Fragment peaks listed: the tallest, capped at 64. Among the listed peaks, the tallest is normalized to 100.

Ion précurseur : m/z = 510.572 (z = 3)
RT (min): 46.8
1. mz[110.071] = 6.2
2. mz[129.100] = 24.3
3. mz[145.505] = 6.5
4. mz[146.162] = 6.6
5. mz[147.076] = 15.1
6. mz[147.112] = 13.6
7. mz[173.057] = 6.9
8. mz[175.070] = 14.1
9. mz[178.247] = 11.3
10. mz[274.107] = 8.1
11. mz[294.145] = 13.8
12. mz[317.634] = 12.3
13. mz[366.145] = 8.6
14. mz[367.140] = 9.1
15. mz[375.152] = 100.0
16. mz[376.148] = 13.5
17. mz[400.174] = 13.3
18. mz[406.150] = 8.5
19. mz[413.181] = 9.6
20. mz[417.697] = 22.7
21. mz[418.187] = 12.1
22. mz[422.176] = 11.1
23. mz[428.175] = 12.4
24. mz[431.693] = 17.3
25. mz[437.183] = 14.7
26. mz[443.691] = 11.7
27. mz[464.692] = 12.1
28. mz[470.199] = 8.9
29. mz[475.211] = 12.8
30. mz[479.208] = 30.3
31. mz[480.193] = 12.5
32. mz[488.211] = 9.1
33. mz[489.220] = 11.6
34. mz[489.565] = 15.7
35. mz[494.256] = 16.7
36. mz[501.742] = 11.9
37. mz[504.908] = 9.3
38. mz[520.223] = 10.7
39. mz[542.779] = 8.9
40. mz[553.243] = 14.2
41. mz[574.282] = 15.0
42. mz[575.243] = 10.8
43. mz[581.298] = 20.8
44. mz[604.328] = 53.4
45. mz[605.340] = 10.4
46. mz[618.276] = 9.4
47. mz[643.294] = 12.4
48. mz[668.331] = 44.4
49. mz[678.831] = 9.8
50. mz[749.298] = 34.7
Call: SSAHHNDLSSSLM(ox)K [very strong]
Molecular formula: C61H100N20O24S
Share of listed intensity explained: 52%
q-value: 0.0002
Neutral mass: 1528.694 Da
Interpreted peaks:
110.071,immonium H
147.076,a2
147.112,y1
175.070,b2
294.145,y2
317.634,b6^2
366.145,b7-H2O^2
375.152,b7^2
431.693,b8^2
475.211,b9^2
494.256,y4
520.223,b5
553.243,b11-H2O^2
574.282,y10^2
581.298,y5
604.328,y6-CH4SO
668.331,y6
749.298,b7

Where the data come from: Proteins were digested with trypsin. Fragmentation by HCD.